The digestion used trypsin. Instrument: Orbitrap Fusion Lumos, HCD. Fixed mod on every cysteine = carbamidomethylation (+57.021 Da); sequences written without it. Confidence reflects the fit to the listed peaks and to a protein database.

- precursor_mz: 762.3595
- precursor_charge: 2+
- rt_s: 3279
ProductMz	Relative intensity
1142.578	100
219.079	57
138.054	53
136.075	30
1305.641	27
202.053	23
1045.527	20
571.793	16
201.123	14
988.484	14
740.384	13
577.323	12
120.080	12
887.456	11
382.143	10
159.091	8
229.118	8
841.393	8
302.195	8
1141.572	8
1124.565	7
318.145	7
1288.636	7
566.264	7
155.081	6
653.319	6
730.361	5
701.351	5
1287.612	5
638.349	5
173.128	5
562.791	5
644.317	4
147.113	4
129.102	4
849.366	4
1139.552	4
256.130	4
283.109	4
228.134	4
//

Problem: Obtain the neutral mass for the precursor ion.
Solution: The m/z less the proton mass (1.00728), all multiplied by 2, is 1522.704 Da.

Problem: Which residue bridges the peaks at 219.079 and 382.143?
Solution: The peaks are 163.064 apart, matching tyrosine (Y) with residue mass 163.063.

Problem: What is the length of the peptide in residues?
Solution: Peptide length = 12 residues.

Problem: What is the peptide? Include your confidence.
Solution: AM(ox)YPGTFYFQFK(+8)
Assignment confidence: confident
Alternatives: none found

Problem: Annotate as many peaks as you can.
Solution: 120.08 is immonium F, 136.08 is immonium Y, 155.08 is b2-CH4SO, 219.08 is b2, 256.13 is int. PGT, 302.20 is y2, 318.15 is b3-CH4SO, 382.14 is b3, 562.79 is y9-H2O++, 566.26 is int. PGTFY, 571.79 is y9++, 577.32 is y4, 644.32 is y10-H2O++, 653.32 is y10++, 730.36 is precursor-CH4SO++, 740.38 is y5, 887.46 is y6, 1045.53 is y8, 1124.57 is y9-H2O, 1142.58 is y9, 1287.61 is y10-H2O, 1305.64 is y10

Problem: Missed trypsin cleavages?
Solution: Missed cleavages: none.

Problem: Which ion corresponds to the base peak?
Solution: m/z 1142.578 is identified as y9, representing the last 9 residues (PGTFYFQFK), charge 1+.